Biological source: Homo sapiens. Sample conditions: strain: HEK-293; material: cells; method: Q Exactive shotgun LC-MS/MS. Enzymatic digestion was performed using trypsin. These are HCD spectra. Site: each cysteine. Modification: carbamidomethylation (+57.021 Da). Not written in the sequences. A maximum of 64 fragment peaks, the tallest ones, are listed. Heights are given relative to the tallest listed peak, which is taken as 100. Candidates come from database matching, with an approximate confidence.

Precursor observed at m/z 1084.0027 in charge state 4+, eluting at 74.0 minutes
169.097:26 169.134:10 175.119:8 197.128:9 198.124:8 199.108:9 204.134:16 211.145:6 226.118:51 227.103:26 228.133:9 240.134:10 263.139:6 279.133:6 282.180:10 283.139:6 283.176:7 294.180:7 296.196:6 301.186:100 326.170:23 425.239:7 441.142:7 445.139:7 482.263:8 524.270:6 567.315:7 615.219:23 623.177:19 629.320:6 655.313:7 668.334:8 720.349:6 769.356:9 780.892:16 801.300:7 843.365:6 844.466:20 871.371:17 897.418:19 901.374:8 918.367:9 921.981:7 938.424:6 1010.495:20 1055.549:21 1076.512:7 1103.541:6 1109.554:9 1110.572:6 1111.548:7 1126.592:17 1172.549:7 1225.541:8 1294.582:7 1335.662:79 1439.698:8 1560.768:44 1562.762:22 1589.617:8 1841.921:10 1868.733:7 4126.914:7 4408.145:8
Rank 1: EMDSCPVVGEFPCQNDINLSQAPALPQPEVIQNMTEFK
Certainty: 90%
Elemental formula: C186H290N48O63S4; Precursor mass error: -0.7 ppm; Bond coverage: 12 of 37; Organism: Homo sapiens; Precursor neutral mass: 4331.982 Da
Identified fragments: 294.180 -> y2, 524.270 -> y4, 655.313 -> y5, 769.356 -> y6, 897.418 -> y7, 1010.495 -> y8, 1109.554 -> y9, 1335.662 -> y11, 668.334 -> y11^2, 1560.768 -> y13, 780.892 -> y13^2, 1841.921 -> y16, 623.177 -> b5, 918.367 -> b8, 1055.549 -> y19-18^2, 445.139 -> b4-18, 801.300 -> b7-18, 240.134 -> int APA, 282.180 -> int PAL, 296.196 -> int PVV, 326.170 -> int PEV, 482.263 -> int PVVGE, 567.315 -> int PEVIQ, 615.219 -> int PCQND